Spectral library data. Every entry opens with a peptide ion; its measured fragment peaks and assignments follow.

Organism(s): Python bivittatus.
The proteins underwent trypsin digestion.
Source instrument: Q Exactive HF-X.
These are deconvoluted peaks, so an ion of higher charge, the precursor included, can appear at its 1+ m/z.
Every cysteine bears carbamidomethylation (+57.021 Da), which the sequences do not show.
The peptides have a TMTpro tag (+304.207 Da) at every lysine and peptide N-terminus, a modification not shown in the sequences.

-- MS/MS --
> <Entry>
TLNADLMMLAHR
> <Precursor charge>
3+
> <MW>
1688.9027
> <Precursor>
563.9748
# m/z  abundance  ion
110.072  234  imm H
175.119  400  y1
230.170  141
295.152  77  y2-NH3
305.214  110  tag ion
312.178  90  y2
323.225  110
383.215  239  y3
388.251  89
406.262  406  b1
418.298  144
451.320  188
489.337  155
496.299  370  y4
501.335  79  b2-H2O
507.310  173
519.346  316  b2
536.337  79
546.321  116
553.320  82
605.289  98
614.383  100
618.377  112
627.339  623  y5
633.389  525  b3
704.426  141  b4
758.380  260  y6
759.382  309
802.427  79  b5-NH3
819.453  999  b5
872.466  111
875.480  83
932.538  88  b6
933.539  112
967.508  139
972.524  126
987.492  94
1127.650  631
1133.645  303
1377.765  88
Reliability: 99%

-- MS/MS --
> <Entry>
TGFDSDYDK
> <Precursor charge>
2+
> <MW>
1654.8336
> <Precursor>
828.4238
# m/z  abundance  ion
110.072  47
173.150  38
175.119  99
179.170  52
230.170  273
232.177  78
233.180  147
248.193  43
305.214  248  tag ion
323.225  98
362.236  56
388.288  89
406.262  141  b1
442.273  69
451.320  538  y1
463.283  60  b2
566.348  83  y2
582.359  42  a3
610.352  50  b3
629.357  60
655.427  40
725.379  269  b4
727.469  51
729.410  226  y3
927.438  274  b6
931.469  204  y5
1046.495  61  y6
1205.525  228  b8
1250.585  64  y8
1351.626  66
1423.661  42
1426.672  79
1477.676  69
1479.683  54
1482.697  71
1494.694  469
1499.710  707
1502.700  40
1637.824  55
1655.836  999  precursor
Reliability: 99%

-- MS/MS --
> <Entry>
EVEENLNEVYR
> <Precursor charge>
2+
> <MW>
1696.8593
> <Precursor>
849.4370
# m/z  abundance  ion
110.072  25
136.076  19  imm Y
175.119  85  y1
230.170  50
233.180  22
244.093  14
305.214  32  tag ion
321.156  28  y2-NH3
323.225  16
406.262  16  a1
434.257  75  b1
437.251  45  y3
451.320  70
533.326  32  b2
548.373  75
619.409  16
662.368  42  b3
680.337  17  y5
791.412  32  b4
793.420  15  y6
905.453  53  b5
907.463  54  y7
1018.539  40  b6
1036.505  56  y8
1132.579  21  b7
1165.547  38  y9
1261.622  58  b8
1264.616  80  y10
1360.693  16  b9
1393.665  14
1465.692  17
1468.702  35
1519.705  43
1524.720  109
1536.728  337
1541.744  662
1565.725  21
1568.735  56
1680.842  33
1697.864  999  precursor
Reliability: 99%